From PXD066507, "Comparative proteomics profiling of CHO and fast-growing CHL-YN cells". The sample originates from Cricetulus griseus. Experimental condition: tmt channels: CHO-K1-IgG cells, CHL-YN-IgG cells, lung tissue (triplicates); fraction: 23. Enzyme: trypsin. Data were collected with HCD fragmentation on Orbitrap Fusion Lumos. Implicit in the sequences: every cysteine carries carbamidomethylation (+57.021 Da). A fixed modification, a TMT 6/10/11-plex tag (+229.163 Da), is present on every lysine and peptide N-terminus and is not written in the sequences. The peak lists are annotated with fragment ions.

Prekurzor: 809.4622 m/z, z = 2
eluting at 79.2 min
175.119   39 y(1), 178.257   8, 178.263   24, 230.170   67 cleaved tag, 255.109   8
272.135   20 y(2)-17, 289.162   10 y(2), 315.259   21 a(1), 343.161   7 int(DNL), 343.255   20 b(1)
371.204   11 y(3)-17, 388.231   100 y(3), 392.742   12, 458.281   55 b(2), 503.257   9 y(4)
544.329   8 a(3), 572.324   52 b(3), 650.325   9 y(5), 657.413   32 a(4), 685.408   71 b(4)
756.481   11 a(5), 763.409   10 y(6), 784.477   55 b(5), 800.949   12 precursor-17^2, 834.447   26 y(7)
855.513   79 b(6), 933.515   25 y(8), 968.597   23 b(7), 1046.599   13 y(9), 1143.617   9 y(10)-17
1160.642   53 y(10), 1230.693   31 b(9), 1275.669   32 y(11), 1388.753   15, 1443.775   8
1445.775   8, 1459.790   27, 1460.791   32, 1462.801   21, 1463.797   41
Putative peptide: LDNLVAIFDVNR, secure, 99%
PTMs: only the fixed ones | Chemical formula: C70[13C]4H121N18[15N]O21 | Theoretical neutral mass: 1616.9089 Da | Error: +0.6 ppm | Intensity explained: 82% | Cleavages seen: 11 of 11 | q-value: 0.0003 | Precursor neutral mass: 1616.910 Da | Stretches of unproven order: none